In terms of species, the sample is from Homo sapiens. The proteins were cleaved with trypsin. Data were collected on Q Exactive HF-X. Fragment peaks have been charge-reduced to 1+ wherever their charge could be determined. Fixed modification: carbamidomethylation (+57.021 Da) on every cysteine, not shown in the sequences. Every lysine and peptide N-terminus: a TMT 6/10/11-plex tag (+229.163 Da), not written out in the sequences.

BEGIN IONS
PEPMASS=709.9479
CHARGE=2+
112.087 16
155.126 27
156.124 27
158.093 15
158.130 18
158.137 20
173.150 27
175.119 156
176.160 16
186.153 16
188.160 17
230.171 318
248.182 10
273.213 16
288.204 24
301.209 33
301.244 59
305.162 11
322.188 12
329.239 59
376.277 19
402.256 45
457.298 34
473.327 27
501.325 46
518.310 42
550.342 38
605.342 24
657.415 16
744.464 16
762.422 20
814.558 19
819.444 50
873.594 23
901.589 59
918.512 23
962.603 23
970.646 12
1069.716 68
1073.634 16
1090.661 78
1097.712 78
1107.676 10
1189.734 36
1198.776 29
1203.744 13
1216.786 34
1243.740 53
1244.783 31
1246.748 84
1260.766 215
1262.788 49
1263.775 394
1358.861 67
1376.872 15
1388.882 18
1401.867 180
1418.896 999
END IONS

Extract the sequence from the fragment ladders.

From precursor m/z 709.9479 and charge 2+, the neutral mass comes to 1417.881 Da.

Stepping through the y ions from the C-terminus, beginning from water plus a proton (19.018):
y1 175.119: +156.101 = R
y2 322.188: +147.069 = F
y4 518.310: +196.122 = possibly P + V (order not shown)
y5 605.342: +87.032 = S
y6 962.603: +357.261 = K(+229.16)
y7 1090.661: +128.058 = Q
Whole peptide (MH+) minus the last y ion: 328.23 = V with the terminal +229.16

b series, read from the N-terminus, starting from a proton (1.007):
b1 329.239: +328.232 = V with the terminal +229.16
b2 457.298: +128.059 = Q
b3 814.558: +357.260 = K(+229.16)
b4 901.589: +87.031 = S
b6 1097.712: +196.123 = possibly P + V (order not shown)
b7 1244.783: +147.071 = F
Final b -> MH+ less water: 156.09 = R

These steps get as far as VQKS[196.123]FR, leaving the gaps open.

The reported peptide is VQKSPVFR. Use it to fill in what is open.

PV accounts for the 196.123 gap (calc. 196.121).
Whole peptide: calculated 1417.881 Da, measured 1417.881.

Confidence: secure, 99%
Peak assignments: 112.09 Imm-R-17; 158.09 y1-17; 175.12 y1; 230.17 intact tag; 301.24 a1; 305.16 y2-17; 322.19 y2; 329.24 b1; 457.30 b2; 518.31 y4; 605.34 y5; 814.56 b3; 873.59 a4; 901.59 b4; 962.60 y6; 1069.72 a6; 1073.63 y7-17; 1090.66 y7; 1097.71 b6; 1216.79 a7; 1244.78 b7; 1418.90 precursor